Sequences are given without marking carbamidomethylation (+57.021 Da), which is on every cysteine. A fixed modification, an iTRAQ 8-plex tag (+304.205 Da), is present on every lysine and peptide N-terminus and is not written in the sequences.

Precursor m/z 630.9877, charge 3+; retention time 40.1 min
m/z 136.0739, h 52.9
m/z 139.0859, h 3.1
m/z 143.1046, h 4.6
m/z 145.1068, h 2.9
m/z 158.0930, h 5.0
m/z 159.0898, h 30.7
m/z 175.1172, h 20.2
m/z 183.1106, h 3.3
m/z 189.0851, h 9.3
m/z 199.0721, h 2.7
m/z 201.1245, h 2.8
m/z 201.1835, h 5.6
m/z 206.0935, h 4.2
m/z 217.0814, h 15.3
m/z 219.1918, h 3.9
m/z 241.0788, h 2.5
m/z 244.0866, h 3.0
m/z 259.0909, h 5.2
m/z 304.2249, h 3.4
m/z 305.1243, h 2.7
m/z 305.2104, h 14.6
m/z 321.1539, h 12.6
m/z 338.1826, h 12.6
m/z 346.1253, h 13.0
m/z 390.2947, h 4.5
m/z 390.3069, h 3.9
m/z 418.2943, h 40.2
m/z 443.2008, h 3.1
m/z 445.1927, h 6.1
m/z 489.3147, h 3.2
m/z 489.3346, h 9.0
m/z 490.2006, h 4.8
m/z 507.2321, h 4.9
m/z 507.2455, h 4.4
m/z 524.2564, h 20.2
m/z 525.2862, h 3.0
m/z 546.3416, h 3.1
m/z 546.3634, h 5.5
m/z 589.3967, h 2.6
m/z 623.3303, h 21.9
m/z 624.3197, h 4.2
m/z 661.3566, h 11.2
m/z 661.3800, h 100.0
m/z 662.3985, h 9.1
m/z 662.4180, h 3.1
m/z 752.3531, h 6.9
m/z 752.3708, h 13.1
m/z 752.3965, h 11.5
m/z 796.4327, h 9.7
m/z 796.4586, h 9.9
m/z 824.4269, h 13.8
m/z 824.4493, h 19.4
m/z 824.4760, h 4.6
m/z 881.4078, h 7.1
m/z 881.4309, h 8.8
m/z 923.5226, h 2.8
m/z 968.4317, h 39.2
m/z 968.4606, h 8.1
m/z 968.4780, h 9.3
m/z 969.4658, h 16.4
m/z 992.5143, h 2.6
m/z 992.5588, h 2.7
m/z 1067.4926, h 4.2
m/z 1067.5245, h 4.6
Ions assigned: y(1) = 175.1172, y(2) = 338.1826, y(3) = 524.2564, y(4) = 623.3303, y(5) = 752.3708, y(6) = 881.4078, y(7) = 968.4606, y(8) = 1067.5245, b(1) = 418.2943, b(2) = 489.3346, b(3) = 546.3634, b(4) = 661.3800, b(5) = 824.4493, b(6) = 923.5226, y(1)-NH3 = 158.0930, y(2)-NH3 = 321.1539, y(3)-NH3 = 507.2321, a(1) = 390.3069, internal SE-CO = 189.0851, internal SE-H2O = 199.0721, internal SE = 217.0814, internal EE = 259.0909, internal SEE = 346.1253, internal VSEE = 445.1927, Imm-Y = 136.0739, Imm-W = 159.0898, cleaved tag = 305.2104
Candidates, best first:
  IAGDYVSEEVWYR	99%
Elemental formula: C80[13C]7H127N20[15N]O26 | Calculated monoisotopic mass: 1889.9466 Da | Explained intensity: 66% | Bond coverage: 12 of 12 | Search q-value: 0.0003 | Neutral mass: 1889.941 Da | Stretches of unproven order: none

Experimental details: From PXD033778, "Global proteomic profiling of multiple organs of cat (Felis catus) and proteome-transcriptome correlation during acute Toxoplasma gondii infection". Source species: Felis catus. The sample: time: 7 days post-infection. The digesting enzyme was trypsin. Instrument: TripleTOF 5600.